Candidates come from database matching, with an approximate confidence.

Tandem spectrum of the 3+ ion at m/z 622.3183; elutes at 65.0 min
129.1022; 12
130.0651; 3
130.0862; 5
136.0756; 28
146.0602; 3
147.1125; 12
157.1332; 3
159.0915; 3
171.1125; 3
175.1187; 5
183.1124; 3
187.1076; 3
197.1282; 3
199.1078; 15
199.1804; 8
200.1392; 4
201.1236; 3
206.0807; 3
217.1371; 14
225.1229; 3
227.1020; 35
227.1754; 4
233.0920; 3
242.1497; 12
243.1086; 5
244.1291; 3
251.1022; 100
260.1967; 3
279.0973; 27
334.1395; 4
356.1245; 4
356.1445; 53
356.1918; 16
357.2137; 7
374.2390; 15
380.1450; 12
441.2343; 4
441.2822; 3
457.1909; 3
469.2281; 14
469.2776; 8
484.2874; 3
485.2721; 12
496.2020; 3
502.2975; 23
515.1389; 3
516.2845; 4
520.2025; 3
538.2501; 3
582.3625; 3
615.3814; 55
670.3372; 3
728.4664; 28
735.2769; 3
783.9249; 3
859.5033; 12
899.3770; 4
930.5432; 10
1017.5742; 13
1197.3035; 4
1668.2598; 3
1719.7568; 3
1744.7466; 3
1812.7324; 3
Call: DYTPEEISAMILQNLK
Chance of being right: 99%
Not ruled out: -
Bond coverage: 12 of 15 | Neutral mass: 1863.933 Da | Order not shown by the fragments: D1-Y2, P4-E6
Peaks accounted for: 147.1125 y1+, 260.1967 y2+, 374.2390 y3+, 502.2975 y4+, 615.3814 y5+, 728.4664 y6+, 859.5033 y7+, 930.5432 y8+, 1017.5742 y9+, 279.0973 b2+, 380.1450 b3+, 735.2769 b6+, 129.1022 y1-H2O+, 130.0862 y1-NH3+, 357.2137 y3-NH3+, 484.2874 y4-H2O+, 485.2721 y4-NH3+, 251.1022 a2+, 171.1125 int TP-CO, 183.1124 int IS-H2O, 199.1078 int TP, 199.1804 int IL-CO, 201.1236 int IS, 227.1020 int PE, 227.1754 int IL, 242.1497 int LQ, 243.1086 int QN, 356.1445 int PEE, 356.1918 int LQN, 457.1909 int TPEE, 469.2281 int PEEI, 469.2776 int ILQN, 136.0756 immonium Y

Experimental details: Enzyme used for proteolysis: trypsin. Instrument used: Q Exactive. Fragmentation used: HCD.